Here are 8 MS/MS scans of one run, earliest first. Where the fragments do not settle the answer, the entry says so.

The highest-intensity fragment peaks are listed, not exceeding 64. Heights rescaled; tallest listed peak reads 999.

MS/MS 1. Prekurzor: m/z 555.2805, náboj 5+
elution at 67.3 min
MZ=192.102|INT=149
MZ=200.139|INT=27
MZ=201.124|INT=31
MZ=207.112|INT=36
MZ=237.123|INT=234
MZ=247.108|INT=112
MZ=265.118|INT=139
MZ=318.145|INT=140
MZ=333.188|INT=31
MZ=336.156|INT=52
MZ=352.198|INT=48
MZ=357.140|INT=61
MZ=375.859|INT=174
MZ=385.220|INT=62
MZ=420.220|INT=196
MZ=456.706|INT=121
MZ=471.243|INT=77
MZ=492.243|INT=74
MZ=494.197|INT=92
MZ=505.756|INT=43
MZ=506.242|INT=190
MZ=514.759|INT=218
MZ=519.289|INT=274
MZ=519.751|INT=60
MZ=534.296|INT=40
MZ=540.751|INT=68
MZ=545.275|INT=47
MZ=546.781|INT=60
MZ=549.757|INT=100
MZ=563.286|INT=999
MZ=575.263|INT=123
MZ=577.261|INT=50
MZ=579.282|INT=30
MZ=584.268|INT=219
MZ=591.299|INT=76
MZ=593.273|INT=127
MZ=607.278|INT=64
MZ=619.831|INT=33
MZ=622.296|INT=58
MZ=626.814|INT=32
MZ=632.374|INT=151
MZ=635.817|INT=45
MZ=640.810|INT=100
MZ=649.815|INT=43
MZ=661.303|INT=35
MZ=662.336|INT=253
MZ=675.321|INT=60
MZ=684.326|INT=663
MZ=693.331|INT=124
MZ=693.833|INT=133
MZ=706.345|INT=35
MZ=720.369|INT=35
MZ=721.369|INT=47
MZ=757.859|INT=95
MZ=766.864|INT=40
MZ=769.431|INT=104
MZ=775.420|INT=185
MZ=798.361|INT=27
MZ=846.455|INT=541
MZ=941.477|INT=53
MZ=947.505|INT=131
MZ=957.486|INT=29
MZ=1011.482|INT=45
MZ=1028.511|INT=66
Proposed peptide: TLHGHDHNVSSISFLPSGDHLVSASR as its M+2 isotope
Estimated probability: 99%
Mods: none | Molecular formula: C119H184N38O39
Peak assignments:
201.124 → int. SI
333.188 → y(3)
352.198 → b(3)
357.140 → int. PSGD
375.859 → y(11)+++
385.220 → y(7)++
420.220 → y(4)
456.706 → b(8)++
471.243 → y(9)++
494.197 → int. PSGDH
505.756 → y(10)-H2O++
506.242 → b(9)++
514.759 → y(10)++
519.289 → y(5)
540.751 → b(10)-H2O++
549.757 → b(10)++
563.286 → y(11)++
584.268 → b(11)-H2O++
593.273 → b(11)++
619.831 → y(12)++
632.374 → y(6)
640.810 → b(12)-H2O++
649.815 → b(12)++
661.303 → b(6)
684.326 → b(13)-H2O++
693.331 → b(13)++
693.833 → b(13)++ 13C
757.859 → b(14)-H2O++
766.864 → b(14)++
769.431 → y(7)
798.361 → b(7)
941.477 → y(9)
1011.482 → b(9)
1028.511 → y(10)

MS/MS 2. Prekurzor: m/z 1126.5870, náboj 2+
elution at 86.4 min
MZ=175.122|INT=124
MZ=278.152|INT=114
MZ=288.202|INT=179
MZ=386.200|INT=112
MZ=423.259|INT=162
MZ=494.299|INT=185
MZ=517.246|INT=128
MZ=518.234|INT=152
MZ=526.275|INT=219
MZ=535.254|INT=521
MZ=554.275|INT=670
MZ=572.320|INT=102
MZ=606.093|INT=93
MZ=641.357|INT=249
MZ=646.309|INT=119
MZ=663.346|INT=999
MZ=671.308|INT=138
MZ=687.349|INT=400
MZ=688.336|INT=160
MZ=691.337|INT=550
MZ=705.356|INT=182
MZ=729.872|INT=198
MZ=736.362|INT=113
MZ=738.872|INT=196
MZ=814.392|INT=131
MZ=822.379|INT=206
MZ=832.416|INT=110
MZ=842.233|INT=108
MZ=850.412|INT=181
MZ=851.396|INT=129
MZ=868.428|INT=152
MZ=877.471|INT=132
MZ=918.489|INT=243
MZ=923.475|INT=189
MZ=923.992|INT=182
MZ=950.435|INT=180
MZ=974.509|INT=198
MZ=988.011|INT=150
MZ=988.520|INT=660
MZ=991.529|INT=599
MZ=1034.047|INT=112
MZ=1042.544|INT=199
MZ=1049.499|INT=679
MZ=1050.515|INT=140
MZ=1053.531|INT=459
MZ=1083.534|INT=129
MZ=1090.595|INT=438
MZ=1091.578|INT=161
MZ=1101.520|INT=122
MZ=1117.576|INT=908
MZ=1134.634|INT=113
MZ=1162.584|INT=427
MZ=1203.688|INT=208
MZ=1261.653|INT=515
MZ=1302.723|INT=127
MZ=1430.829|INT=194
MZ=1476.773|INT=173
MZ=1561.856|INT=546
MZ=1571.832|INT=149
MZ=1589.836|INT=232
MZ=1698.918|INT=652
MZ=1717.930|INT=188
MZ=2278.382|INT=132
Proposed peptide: not identified

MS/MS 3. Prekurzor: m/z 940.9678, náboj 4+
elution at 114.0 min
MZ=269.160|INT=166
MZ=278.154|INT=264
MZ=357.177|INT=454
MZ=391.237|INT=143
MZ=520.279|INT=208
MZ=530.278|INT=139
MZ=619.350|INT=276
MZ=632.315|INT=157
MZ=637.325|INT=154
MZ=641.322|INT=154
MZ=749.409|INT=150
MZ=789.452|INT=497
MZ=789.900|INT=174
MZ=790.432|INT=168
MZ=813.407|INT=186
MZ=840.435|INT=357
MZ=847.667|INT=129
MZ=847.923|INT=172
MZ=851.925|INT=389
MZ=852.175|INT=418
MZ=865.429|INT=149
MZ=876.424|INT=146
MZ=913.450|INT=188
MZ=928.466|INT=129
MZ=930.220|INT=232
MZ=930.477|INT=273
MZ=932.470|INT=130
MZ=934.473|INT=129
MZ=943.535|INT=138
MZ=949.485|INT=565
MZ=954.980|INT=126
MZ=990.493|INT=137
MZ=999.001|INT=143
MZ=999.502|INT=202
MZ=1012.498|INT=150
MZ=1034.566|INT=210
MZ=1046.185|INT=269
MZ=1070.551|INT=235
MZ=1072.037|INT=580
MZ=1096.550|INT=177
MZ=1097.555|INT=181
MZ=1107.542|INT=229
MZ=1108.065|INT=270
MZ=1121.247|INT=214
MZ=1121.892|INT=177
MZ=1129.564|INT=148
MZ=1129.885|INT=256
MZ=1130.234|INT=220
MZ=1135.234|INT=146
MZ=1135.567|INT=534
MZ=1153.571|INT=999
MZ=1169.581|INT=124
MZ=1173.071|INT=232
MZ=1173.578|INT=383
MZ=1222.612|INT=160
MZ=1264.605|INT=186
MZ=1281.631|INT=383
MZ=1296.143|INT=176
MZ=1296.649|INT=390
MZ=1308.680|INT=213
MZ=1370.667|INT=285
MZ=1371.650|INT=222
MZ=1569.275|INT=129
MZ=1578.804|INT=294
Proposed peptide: IENP(+15.99)K(+27.99)TSQEVFVMAPHSKDPSIQGFC(+57.02)GIVEIMK
Estimated probability: 25%
Not ruled out: IENPK(+27.99)TSQEVFVM(+15.99)APHSKDPSIQGFC(+57.02)GIVEIMK [15%]
The site of the modification is ambiguous.
Peak assignments (first sequence):
278.154 → y(2)
357.177 → b(3)
391.237 → y(3)
520.279 → y(4)
619.350 → y(5)
632.315 → y(11)-H2O++
641.322 → y(11)++
789.452 → y(7)
789.900 → y(14)++
851.925 → y(30)++++
852.175 → y(30)++++ 13C
949.485 → y(8)
954.980 → y(17)++
1072.037 → y(19)++
1096.550 → y(9)
1097.555 → y(9) 13C
1135.567 → y(30)+++
1153.571 → y(10)
1173.071 → y(21)++
1173.578 → y(31)+++
1222.612 → y(22)++
1264.605 → y(11)-NH3
1281.631 → y(11)
1296.143 → y(23)++
1296.649 → y(23)++ 13C
1578.804 → y(14)

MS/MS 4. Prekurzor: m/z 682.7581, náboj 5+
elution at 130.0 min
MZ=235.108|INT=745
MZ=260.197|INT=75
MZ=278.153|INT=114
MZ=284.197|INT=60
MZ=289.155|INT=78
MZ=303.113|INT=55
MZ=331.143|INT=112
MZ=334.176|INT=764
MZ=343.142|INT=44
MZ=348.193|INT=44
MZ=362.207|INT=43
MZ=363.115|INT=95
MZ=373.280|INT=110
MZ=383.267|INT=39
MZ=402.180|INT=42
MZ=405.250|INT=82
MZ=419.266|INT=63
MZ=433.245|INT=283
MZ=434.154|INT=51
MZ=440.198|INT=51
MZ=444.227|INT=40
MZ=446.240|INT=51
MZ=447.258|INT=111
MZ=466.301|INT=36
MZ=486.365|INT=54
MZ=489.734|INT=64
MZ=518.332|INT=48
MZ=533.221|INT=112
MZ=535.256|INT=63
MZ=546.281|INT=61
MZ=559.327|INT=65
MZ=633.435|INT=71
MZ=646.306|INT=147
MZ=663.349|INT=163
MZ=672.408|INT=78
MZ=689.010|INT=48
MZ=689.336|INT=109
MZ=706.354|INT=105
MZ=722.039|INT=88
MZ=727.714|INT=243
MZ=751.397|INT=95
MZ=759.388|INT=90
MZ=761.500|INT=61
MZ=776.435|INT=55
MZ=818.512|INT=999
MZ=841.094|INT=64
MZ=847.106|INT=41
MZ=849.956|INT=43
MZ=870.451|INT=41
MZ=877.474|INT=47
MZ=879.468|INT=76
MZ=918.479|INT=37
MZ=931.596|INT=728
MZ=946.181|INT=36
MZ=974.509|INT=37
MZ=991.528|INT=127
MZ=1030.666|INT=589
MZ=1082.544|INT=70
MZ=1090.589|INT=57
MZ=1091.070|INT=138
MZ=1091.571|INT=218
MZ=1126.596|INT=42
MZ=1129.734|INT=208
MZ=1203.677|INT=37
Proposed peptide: MAC(+57.02)AVLLLDKAPTFH(+57.02)HMQVLVNTVKQEMK
Estimated probability: 10%
Not ruled out: MAC(+57.02)AVLLLDKAPTFHH(+57.02)MQVLVNTVKQEMK [10%]; MAC(+57.02)AVLLLDK(+57.02)APTFHHMQVLVNTVKQEMK [5%]
The site of the modification is ambiguous.
Peak assignments (first sequence):
278.153 → y(2)
363.115 → b(3)
434.154 → b(4)
533.221 → b(5)
535.256 → y(4)
646.306 → b(6)
663.349 → y(5)
759.388 → b(7)

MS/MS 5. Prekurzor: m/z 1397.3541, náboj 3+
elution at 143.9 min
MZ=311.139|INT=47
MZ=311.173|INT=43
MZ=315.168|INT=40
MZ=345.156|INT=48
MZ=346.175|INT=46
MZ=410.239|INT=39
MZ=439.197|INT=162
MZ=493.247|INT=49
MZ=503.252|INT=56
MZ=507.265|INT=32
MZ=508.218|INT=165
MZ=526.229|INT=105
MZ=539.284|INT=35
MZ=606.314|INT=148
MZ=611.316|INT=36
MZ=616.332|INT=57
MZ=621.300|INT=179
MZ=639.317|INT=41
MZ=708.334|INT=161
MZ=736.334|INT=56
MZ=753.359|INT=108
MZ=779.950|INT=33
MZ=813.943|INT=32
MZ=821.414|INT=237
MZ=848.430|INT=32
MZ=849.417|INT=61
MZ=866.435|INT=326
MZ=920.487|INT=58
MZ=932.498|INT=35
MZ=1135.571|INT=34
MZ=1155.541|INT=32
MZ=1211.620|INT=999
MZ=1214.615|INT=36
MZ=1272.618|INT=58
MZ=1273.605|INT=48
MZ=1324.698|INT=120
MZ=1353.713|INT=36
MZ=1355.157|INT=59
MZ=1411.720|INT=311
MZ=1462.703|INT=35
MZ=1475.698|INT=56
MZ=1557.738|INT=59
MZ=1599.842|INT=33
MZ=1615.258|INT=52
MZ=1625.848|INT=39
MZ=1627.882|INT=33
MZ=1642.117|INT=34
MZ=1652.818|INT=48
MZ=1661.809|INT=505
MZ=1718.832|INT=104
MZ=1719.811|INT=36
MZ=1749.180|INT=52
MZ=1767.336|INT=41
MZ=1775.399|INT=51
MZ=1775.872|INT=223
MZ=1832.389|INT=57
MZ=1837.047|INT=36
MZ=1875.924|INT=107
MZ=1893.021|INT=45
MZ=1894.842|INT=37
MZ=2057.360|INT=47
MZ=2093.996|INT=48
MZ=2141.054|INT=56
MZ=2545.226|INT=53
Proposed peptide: YFQSINIPLYELYGMSEC(+57.02)SGPLTISIPGHVLSGSC(+57.02)GIK as its M+2 isotope
Estimated probability: 90%
Mods: carbamidomethylation on C18 and carbamidomethylation on C35 | Molecular formula: C188H291N45O57S3
Peak assignments:
311.139 → b(2)
315.168 → int. SIN
439.197 → b(3)
503.252 → int. PLYE
508.218 → b(4)-H2O
526.229 → b(4)
606.314 → y(12)++
611.316 → a(5)
616.332 → int. PLYEL
621.300 → y(6)
639.317 → b(5)
708.334 → y(7)
736.334 → b(6)-NH3
753.359 → b(6)
821.414 → y(8)
848.430 → b(7)-H2O
849.417 → b(7)-NH3
866.435 → b(7)
920.487 → y(9)
1211.620 → y(12)
1272.618 → y(25)++
1324.698 → y(13)
1411.720 → y(14)
1625.848 → y(16)
1652.818 → y(31)-H2O++
1661.809 → y(31)++
1775.399 → y(33)++
1775.872 → b(32)-NH3++
1893.021 → y(19)

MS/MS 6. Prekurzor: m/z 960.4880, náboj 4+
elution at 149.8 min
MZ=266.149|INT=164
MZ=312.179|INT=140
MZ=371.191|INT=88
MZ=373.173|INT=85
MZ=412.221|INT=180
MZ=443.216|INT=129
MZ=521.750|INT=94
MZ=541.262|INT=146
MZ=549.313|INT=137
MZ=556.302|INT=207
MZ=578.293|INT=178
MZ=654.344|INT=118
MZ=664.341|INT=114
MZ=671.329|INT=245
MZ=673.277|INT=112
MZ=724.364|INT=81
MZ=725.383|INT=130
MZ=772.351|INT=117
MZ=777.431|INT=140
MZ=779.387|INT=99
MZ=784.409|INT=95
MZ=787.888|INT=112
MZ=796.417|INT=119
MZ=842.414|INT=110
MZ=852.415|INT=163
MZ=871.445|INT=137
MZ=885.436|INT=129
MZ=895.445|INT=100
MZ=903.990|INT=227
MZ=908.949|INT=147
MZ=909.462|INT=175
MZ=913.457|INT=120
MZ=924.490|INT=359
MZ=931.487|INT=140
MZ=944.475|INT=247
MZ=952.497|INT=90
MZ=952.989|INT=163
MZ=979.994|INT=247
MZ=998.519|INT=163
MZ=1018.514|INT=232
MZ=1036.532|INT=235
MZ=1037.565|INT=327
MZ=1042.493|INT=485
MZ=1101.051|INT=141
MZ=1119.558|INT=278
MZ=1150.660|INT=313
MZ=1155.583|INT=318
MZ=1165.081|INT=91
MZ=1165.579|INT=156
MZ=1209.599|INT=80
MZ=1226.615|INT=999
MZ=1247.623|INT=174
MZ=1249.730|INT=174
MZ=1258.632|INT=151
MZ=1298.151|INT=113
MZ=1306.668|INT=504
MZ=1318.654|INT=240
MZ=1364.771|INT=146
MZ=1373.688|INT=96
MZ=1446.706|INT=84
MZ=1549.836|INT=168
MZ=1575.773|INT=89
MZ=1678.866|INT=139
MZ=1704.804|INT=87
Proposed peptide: GAVFQTHTAELAPSVQELAALEQQAQTSFIDLMHR as its M+1 isotope
Estimated probability: 99%
Mods: none | Molecular formula: C168H265N47O54S
Peak assignments:
312.179 → y(2)
371.191 → b(7)++
412.221 → int. PSVQ
443.216 → y(3)
521.750 → b(10)++
541.262 → int. PSVQE
556.302 → y(4)
578.293 → b(11)++
654.344 → int. PSVQEL
671.329 → y(5)
779.387 → y(13)-NH3++
784.409 → y(6)
787.888 → y(13)++
842.414 → b(8)
852.415 → y(14)++
871.445 → y(23)+++
895.445 → b(9)-H2O
908.949 → y(15)++
913.457 → b(9)
931.487 → y(7)
944.475 → y(16)++
979.994 → y(17)++
1018.514 → y(8)
1036.532 → y(18)++
1042.493 → b(10)
1101.051 → y(19)++
1119.558 → y(9)
1155.583 → b(11)
1165.081 → y(20)++
1165.579 → y(20)++ 13C
1209.599 → b(12)-NH3
1226.615 → b(12)
1247.623 → y(10)
1298.151 → y(23)-NH3++
1306.668 → y(23)++
1318.654 → y(11)
1446.706 → y(12)
1575.773 → b(30)-NH3++

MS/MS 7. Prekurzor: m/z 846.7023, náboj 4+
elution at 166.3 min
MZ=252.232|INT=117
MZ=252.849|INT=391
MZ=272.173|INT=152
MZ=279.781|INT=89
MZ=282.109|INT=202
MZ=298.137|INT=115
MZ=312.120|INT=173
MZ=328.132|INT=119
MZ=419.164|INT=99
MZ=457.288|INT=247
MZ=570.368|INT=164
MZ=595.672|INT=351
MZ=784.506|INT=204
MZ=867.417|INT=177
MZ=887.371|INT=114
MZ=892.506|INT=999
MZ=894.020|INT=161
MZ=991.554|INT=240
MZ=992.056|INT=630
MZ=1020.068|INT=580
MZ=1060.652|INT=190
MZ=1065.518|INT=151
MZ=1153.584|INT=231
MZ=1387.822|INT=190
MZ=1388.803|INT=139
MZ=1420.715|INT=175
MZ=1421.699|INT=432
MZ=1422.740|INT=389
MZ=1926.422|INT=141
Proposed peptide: SLGGVLDFYMFLGPTPEAVAQQYITLIGKPR as its M+2 isotope
Estimated probability: 90%
Mods: none | Molecular formula: C158H245N37O43S
Peak assignments:
272.173 → y(2)
298.137 → int. PEA
457.288 → y(4)
570.368 → y(5)
784.506 → y(7)
892.506 → y(16)++
991.554 → y(18)++
992.056 → y(18)++ 13C
1020.068 → y(19)++
1060.652 → y(9)
1065.518 → b(10)-H2O
1387.822 → y(12)

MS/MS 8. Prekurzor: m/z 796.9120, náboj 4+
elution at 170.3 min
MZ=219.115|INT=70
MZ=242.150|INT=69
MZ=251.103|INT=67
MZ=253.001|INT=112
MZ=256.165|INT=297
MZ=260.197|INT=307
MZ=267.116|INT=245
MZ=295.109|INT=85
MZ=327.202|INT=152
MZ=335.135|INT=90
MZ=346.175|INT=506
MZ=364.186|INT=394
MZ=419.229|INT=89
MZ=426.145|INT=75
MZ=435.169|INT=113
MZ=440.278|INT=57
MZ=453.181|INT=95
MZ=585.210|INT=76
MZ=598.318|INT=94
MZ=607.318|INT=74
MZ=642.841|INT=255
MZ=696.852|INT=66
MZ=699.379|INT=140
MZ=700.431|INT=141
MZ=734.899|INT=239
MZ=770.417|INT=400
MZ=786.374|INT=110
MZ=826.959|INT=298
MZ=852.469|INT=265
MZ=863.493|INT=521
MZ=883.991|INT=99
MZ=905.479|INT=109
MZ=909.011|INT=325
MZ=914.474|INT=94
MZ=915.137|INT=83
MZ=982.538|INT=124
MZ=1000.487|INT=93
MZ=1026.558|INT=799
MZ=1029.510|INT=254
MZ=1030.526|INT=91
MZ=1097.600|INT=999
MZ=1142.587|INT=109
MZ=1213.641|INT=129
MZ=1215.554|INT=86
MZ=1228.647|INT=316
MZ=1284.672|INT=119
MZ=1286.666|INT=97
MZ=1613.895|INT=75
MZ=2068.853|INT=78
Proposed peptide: LDIQQGMLGDC(+57.02)WLLAAIAALTQHSALMNK as its M+2 isotope
Estimated probability: 90%
Mods: carbamidomethylation on C11 | Molecular formula: C139H228N38O41S3
Peak assignments:
256.165 → int. LAA
327.202 → int. AAIA
598.318 → b(5)
607.318 → y(11)++
642.841 → y(12)++
699.379 → y(13)++
734.899 → y(14)++
770.417 → y(15)++
786.374 → b(7)
826.959 → y(16)++
1029.510 → y(9)
1142.587 → y(10)
1213.641 → y(11)
1284.672 → y(12)

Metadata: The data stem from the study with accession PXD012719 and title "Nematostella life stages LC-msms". Organism(s): Nematostella vectensis. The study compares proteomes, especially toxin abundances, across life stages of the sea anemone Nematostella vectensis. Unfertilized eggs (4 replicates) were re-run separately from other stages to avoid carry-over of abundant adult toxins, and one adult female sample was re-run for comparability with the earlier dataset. The proteins were cleaved with trypsin. MS/MS on Q Exactive, fragmentation by HCD.